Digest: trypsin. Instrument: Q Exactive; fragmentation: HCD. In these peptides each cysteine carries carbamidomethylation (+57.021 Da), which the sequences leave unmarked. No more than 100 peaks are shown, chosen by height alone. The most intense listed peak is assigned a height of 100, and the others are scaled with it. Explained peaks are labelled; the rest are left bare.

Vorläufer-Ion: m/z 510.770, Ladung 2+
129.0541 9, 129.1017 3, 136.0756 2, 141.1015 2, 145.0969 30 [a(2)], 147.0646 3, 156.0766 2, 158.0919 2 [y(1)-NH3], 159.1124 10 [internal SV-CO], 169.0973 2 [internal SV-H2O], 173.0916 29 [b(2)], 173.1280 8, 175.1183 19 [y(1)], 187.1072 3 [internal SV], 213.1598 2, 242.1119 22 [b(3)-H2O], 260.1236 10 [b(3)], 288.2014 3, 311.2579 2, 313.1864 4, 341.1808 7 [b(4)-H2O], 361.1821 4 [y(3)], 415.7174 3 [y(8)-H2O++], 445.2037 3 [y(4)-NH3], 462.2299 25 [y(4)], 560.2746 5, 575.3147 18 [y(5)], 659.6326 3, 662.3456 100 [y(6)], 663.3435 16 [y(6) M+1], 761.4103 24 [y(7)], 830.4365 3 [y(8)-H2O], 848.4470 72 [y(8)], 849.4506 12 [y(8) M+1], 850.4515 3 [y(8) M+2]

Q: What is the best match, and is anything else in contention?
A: TASVSITADR
Reliability: almost certain, 99%

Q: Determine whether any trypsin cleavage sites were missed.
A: Zero missed sites.